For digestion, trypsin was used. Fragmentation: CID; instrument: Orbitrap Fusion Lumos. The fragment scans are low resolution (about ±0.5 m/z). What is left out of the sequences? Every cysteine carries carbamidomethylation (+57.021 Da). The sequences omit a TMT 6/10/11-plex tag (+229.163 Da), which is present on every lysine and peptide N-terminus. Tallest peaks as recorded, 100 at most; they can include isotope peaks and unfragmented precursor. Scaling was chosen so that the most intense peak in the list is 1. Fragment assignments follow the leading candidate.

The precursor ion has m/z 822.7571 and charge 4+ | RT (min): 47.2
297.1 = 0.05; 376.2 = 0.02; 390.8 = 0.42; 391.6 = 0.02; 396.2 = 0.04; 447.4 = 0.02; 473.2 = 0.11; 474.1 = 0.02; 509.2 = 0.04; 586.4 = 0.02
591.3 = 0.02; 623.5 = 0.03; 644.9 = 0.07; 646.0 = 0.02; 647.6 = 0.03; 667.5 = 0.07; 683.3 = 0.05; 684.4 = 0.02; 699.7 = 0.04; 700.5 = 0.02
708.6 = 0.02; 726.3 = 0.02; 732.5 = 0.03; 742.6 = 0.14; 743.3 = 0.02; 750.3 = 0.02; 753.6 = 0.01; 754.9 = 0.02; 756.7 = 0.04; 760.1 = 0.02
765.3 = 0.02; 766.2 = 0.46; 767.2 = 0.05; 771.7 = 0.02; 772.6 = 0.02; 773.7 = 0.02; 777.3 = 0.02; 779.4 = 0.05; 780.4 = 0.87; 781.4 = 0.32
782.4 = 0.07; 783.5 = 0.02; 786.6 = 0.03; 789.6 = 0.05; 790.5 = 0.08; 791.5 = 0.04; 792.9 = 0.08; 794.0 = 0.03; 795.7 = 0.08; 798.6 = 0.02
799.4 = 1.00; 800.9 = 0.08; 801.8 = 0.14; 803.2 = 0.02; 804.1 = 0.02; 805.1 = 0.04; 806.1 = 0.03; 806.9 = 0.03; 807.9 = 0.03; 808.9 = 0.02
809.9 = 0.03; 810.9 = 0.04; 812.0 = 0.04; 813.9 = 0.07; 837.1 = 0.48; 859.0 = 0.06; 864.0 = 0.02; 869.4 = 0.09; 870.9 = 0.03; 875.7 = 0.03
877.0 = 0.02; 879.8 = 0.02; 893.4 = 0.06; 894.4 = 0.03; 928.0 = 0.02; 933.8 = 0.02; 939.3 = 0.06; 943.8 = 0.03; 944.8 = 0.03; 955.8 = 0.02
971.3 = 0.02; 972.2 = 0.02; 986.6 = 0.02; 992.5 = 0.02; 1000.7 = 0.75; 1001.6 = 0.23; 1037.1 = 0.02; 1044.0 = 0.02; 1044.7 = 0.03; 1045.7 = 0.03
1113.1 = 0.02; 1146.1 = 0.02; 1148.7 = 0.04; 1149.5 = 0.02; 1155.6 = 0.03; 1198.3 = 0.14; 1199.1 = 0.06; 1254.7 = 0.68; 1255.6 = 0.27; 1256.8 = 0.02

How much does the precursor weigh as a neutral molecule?
Take the m/z, subtract 1.00728, multiply what remains by 4, and you get 3286.999 Da.

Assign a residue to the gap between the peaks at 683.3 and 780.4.
Subtraction gives 97.1, which matches the residue mass of proline (P) (97.1).

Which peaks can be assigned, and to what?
[(473.2, "y(2) +PK"), (683.3, "y(4) +PL"), (780.4, "y(5) +P"), (390.8, "y(5)++"), (786.6, "y(13)++"), (801.8, "b(10)++"), (1000.7, "b(14)++"), (742.6, "b(16)+++ +PQ"), (1148.7, "b(17)++ +A"), (766.2, "b(17)+++"), (1198.3, "b(18)++ +V"), (799.4, "b(18)+++"), (1254.7, "b(19)++ +L"), (837.1, "b(19)+++"), (869.4, "b(20)+++ +P"), (474.1, "y(2) isotope"), (684.4, "y(4) isotope"), (781.4, "y(5) isotope")]

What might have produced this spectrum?
SLKRPLEATFDLGIPQAVLPPLPK - confident, 99%

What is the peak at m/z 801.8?
The peak at m/z 801.8 comes from b(10)++, that is, the first 10 residues (SLKRPLEATF), charge 2+.